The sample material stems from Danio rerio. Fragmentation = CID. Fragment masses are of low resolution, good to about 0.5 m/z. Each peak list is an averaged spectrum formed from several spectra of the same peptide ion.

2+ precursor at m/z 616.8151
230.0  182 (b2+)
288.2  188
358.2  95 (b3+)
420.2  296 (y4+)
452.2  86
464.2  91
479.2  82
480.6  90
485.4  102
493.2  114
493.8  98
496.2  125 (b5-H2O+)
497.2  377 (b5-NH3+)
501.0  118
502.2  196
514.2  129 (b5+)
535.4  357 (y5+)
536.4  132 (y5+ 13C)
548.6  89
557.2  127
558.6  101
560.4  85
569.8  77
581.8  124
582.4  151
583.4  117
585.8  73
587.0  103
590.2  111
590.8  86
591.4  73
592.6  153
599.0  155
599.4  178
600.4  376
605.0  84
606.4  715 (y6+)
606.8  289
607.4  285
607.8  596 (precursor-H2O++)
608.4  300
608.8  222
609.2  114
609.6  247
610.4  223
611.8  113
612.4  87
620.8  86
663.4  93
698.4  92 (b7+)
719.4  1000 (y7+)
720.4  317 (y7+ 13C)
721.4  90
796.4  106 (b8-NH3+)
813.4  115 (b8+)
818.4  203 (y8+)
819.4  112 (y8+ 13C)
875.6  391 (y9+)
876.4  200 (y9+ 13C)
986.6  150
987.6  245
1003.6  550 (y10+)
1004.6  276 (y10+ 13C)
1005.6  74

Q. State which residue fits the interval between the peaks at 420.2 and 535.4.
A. The gap comes to 115.2. The residue that fits is aspartate (D), residue mass 115.0.

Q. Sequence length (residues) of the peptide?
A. A total of 12 residues.

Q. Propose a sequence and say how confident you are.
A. TQQGVLADGTSR (99%)